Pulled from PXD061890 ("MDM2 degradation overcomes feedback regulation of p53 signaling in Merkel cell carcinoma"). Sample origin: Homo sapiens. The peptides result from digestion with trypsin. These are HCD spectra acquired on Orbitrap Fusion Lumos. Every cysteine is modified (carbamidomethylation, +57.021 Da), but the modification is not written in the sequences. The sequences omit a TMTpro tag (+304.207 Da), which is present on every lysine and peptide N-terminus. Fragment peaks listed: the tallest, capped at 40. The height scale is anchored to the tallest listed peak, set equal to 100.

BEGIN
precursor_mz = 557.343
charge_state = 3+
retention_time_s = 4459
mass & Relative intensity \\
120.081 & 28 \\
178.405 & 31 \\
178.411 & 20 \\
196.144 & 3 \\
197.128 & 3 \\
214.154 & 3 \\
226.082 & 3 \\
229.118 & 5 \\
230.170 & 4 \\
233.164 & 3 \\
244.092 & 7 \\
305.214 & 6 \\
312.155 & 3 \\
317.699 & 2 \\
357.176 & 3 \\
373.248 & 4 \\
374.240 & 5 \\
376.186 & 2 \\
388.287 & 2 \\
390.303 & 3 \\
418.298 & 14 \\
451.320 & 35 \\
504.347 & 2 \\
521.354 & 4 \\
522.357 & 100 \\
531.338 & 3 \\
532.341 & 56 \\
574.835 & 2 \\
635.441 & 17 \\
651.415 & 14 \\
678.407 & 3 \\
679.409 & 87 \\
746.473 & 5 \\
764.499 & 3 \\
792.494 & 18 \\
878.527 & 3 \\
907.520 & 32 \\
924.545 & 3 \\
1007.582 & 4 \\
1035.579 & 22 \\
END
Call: LNFLDQIAK [0.99]
Calculated mass: 1669.0060 Da; Cleavages seen: 8 of 8; Source protein: Lysine-specific demethylase 5B (KDM5B, Q9UGL1); Residues: 101-109; Taxon: Homo sapiens; Precursor neutral mass: 1669.007 Da; Residues the ladder does not order: none
Labelled peaks: 522.357 -> y2 | 679.409 -> b3 | 532.341 -> b2 | 451.320 -> y1 | 907.520 -> b5 | 120.081 -> F immonium | 1035.579 -> b6 | 792.494 -> b4 | 635.441 -> y3 | 651.415 -> a3 | 418.298 -> b1 | 244.092 -> DQ internal | 305.214 -> tag ion | 746.473 -> y4-NH3 | 229.118 -> LD internal | 1007.582 -> a6 | 764.499 -> a4 | 357.176 -> LDQ internal | 878.527 -> y5 | 390.303 -> a1 | 504.347 -> a2 | 376.186 -> FLD internal